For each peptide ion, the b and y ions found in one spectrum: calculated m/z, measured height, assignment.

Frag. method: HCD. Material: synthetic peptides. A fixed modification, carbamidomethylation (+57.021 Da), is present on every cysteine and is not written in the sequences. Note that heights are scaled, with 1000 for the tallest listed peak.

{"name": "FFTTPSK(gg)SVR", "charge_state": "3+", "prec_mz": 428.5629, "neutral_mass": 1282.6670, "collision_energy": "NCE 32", "mass_to_charge": [175.119, 274.187, 295.144, 302.182, 345.698, 361.219, 394.225, 396.192, 444.749, 497.239, 603.357, 690.389, 787.442, 888.490, 989.537], "relInt": [70, 60, 150, 20, 30, 330, 1000, 30, 110, 10, 170, 350, 920, 100, 30], "annotation": ["y(1)", "y(2)", "b(2)", "y(4)++", "y(5)++", "y(3)", "y(6)++", "b(3)", "y(7)++", "b(4)", "y(4)", "y(5)", "y(6)", "y(7)", "y(8)"]}

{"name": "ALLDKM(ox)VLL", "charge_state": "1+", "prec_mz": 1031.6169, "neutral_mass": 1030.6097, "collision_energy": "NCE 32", "mass_to_charge": [185.128, 298.213, 413.239, 541.334, 619.385, 688.370, 734.412, 787.438, 847.496, 900.522], "relInt": [390, 190, 440, 480, 170, 830, 100, 1000, 120, 450], "annotation": ["b(2)", "b(3)", "b(4)", "b(5)", "y(5)", "b(6)", "y(6)", "b(7)", "y(7)", "b(8)"]}

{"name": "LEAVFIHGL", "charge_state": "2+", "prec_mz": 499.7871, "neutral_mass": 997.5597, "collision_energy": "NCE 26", "mass_to_charge": [132.102, 243.134, 314.171, 326.182, 413.239, 439.266, 443.245, 560.308, 586.335, 685.403, 756.440, 867.472, 885.483], "relInt": [20, 690, 240, 290, 40, 90, 10, 10, 330, 220, 1000, 60, 240], "annotation": ["y(1)", "b(2)", "b(3)", "y(3)", "b(4)", "y(4)", "y(8)++", "b(5)", "y(5)", "y(6)", "y(7)", "b(8)", "y(8)"]}

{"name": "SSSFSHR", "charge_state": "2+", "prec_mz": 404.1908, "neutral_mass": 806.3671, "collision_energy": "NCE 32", "mass_to_charge": [175.071, 175.119, 273.643, 312.178, 317.159, 360.675, 399.210, 546.278, 633.310, 720.342], "relInt": [200, 940, 110, 180, 150, 90, 850, 650, 1000, 160], "annotation": ["b(2)", "y(1)", "y(4)++", "y(2)", "y(5)++", "y(6)++", "y(3)", "y(4)", "y(5)", "y(6)"]}